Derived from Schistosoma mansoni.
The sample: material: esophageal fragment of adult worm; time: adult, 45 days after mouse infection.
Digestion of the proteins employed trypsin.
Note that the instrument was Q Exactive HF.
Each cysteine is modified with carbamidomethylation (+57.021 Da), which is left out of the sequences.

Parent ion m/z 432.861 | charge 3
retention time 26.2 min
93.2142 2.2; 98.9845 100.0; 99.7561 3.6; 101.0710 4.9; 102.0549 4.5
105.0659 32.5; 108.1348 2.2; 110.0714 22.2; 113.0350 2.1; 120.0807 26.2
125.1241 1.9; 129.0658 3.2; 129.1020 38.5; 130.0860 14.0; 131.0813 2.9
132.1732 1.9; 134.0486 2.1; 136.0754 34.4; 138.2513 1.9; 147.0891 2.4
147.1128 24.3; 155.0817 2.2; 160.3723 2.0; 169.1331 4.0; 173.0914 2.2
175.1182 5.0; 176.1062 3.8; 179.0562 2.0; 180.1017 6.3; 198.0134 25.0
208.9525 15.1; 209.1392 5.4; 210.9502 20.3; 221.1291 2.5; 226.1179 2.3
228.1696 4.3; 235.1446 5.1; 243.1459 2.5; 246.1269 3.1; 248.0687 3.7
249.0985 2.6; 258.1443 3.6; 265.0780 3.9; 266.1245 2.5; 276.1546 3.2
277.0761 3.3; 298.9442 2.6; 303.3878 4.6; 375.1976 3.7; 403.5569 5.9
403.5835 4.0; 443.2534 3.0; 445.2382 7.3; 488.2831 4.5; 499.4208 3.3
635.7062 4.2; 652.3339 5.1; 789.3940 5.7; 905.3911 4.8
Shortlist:
1) SCLM[Oxidation]HQFTEK [confident]
Modifications: oxidation on M4 | Calculated monoisotopic mass: 1295.5638 Da | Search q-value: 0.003 | Protein: Ras-related protein Rab-14 (C4PY91) | Position in protein: 26-35 | Species: Schistosoma mansoni | Precursor neutral mass: 1295.561 Da
Fragment annotation: {"y1 +K": 147.1128, "y2 +E": 276.1546, "y5 +QFT": 652.3339, "y6 +H": 789.3940, "b2 +SC": 248.0687, "y1-H2O": 129.1020, "y1-NH3": 130.0860, "y2-H2O": 258.1443, "y3-H2O 2+": 180.1017, "Q immonium": 101.0710, "E immonium": 102.0549, "H immonium": 110.0714, "F immonium": 120.0807}